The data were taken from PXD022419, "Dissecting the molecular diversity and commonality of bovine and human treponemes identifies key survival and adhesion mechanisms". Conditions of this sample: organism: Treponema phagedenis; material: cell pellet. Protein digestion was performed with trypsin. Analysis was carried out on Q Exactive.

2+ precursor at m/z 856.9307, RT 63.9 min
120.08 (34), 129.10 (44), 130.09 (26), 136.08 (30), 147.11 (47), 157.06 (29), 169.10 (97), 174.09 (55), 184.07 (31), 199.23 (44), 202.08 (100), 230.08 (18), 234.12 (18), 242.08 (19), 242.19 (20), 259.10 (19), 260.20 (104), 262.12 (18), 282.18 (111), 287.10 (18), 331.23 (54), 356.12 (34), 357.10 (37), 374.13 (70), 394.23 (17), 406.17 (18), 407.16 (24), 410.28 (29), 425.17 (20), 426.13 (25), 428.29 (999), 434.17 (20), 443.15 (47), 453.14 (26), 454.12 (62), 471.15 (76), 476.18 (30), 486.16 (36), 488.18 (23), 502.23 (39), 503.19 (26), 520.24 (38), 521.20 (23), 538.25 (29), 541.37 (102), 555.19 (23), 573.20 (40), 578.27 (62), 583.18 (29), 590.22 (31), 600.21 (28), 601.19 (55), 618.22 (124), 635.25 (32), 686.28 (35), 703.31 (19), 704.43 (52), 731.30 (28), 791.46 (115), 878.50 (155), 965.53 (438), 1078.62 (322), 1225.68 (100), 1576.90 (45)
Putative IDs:
1. NSGDNFLSSSYLPALK - 99%
Mods: none | Calculated monoisotopic mass: 1711.8417 Da | Precursor mass error: +3.0 ppm | Share of listed intensity explained: 81% | Backbone bonds with an ion: 14 of 15 | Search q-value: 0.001 | Peptide ends: one end was not made by the enzyme
Ions assigned: y1 at 147.11; y2 at 260.20; y3 at 331.23; y4 at 428.29; y5 at 541.37; y6 at 704.43; y7 at 791.46; y8 at 878.50; y9 at 965.53; y10 at 1078.62; y11 at 1225.68; b2 at 202.08; b3 at 259.10; b4 at 374.13; b5 at 488.18; b6 at 635.25; y1-18 at 129.10; y1-17 at 130.09; y2-18 at 242.19; y4-18 at 410.28; b2-18 at 184.07; b3-17 at 242.08; b4-18 at 356.12; b4-17 at 357.10; b5-17 at 471.15; b6-17 at 618.22; b7-17 at 731.30; a2 at 174.09; int. PA at 169.10; int. DN at 230.08; int. NF-28 at 234.12; int. NF at 262.12; int. LPA at 282.18; int. GDN at 287.10; int. SSSY at 425.17; int. GDNF at 434.17; imm. F at 120.08; imm. Y at 136.08